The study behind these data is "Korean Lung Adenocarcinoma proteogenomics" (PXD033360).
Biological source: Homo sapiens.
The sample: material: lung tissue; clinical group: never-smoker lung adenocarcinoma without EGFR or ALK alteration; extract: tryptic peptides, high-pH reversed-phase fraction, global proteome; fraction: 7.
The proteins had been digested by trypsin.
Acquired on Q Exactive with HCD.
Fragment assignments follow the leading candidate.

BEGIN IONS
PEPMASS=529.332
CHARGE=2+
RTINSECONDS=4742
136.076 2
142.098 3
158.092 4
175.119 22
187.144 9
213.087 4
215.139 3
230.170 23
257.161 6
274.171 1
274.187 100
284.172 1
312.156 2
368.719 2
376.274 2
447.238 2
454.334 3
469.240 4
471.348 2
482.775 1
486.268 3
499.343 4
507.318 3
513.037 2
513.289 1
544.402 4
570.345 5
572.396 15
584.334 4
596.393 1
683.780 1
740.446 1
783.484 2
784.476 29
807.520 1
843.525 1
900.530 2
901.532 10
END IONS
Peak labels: 175.119 -> y1 +R; 274.187 -> y2 +V; 486.268 -> y4 +PD; 843.525 -> y5 +K[TMT6plex]; 215.139 -> b2 +TI; 572.396 -> b3 +K[TMT6plex]; 784.476 -> b5 +PD; 158.092 -> y1-17; 257.161 -> y2-17; 469.240 -> y4-17; 187.144 -> a2; 544.402 -> a3; 213.087 -> internal PD; 312.156 -> internal PDV; 471.348 -> internal IK[TMT6plex]; 570.345 -> internal K[TMT6plex]PD; 230.170 -> intact tag
Sequences that fit:
  TIK[TMT6plex]PDVR	85%
Modified residues: a TMT 6/10/11-plex tag on K3; Molecular formula: C44[13C]4H85N12[15N]O13; Calculated monoisotopic mass: 1056.6494 Da; Bond coverage: 4 of 6; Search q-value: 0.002; Source protein: Fibronectin (FN1, P02751); Organism: Homo sapiens